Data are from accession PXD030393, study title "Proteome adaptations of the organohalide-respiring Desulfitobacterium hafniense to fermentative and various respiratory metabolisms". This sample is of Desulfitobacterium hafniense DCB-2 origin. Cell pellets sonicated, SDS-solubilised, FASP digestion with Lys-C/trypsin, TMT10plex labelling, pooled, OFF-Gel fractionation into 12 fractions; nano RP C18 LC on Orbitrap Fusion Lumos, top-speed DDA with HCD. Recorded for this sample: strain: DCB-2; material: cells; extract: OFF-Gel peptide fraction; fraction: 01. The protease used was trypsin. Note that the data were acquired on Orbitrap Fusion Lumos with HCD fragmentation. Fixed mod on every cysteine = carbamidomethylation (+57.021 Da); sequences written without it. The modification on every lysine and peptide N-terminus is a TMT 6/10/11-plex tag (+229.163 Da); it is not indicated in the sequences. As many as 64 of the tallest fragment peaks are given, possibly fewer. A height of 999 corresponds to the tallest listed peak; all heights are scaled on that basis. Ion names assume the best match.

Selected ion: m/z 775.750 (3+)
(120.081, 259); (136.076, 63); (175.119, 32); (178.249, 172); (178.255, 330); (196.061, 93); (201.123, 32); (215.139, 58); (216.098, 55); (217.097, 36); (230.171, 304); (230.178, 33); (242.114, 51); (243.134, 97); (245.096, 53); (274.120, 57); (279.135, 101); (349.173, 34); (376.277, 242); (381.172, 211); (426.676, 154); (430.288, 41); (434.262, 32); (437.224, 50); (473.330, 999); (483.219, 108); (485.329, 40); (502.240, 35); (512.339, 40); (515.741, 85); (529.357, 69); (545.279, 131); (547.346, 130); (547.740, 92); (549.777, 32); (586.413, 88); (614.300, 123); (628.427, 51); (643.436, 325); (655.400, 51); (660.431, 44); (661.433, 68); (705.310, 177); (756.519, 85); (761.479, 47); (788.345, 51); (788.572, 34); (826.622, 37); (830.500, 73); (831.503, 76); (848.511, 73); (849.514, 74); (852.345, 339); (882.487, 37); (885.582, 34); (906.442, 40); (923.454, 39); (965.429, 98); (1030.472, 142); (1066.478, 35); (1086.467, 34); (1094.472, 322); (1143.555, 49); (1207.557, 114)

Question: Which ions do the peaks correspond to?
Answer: y1 at 376.277; y2 at 473.330; y3 at 586.413; y4 at 643.436; y5 at 756.519; b3 at 545.279; b4 at 705.310; b5 at 852.345; b6 at 965.429; b7 at 1094.472; b8 at 1207.557; b5-CH4SO at 788.345; b7-CH4SO at 1030.472; b8-CH4SO at 1143.555; a7 at 1066.478; internal LE-CO at 215.139; internal SGA at 216.098; internal LE at 243.134; Imm-F at 120.081; whole tag at 230.171

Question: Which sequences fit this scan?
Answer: EADCM(ox)LELFSGALGLPK, 0.99

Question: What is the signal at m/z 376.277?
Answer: Peak m/z 376.277 -> y1: the last residue (K), charge 1+.

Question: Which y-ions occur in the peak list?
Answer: y1, y2, y3, y4 and y5.

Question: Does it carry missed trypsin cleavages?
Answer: Zero.

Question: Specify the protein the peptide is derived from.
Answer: Transcriptional regulator, TetR family (Dhaf_4533, B8FWN6), residues 180 to 196.